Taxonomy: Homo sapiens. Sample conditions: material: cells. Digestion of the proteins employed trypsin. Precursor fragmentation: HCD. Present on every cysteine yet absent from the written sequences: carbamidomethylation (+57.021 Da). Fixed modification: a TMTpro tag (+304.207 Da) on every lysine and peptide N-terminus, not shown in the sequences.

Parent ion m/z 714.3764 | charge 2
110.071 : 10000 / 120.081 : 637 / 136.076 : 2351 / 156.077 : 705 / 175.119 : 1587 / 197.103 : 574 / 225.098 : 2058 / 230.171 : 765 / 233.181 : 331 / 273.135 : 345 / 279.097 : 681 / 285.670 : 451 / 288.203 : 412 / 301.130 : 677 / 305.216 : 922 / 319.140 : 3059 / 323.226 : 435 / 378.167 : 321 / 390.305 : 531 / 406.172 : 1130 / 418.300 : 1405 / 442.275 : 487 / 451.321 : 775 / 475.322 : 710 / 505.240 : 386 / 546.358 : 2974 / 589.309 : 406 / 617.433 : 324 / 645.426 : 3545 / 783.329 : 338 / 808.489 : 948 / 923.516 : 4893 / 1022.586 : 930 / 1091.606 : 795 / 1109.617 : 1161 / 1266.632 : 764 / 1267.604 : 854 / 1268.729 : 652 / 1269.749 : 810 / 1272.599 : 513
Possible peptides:
1. LGAVYDVSHY - 0.99
Mods: only the fixed ones; Monoisotopic mass: 1426.7417 Da; Error: -2.4 ppm; Share of listed intensity explained: 79%; Bonds covered: 8 of 9; Protein's organism: Homo sapiens; Measured neutral mass: 1426.738 Da; Specificity: one end was not made by the enzyme; Order not shown by the fragments: H9-Y10
Interpreted peaks:
- 319.14: y2
- 406.17: y3
- 505.24: y4
- 783.33: y6
- 418.30: b1
- 475.32: b2
- 546.36: b3
- 645.43: b4
- 808.49: b5
- 923.52: b6
- 1022.59: b7
- 1109.62: b8
- 301.13: y2-H2O
- 1091.61: b8-H2O
- 390.31: a1
- 617.43: a4
- 197.10: SH-CO internal
- 225.10: SH internal
- 279.10: YD internal
- 378.17: VYD internal
- 110.07: Imm-H
- 136.08: Imm-Y
- 305.22: whole tag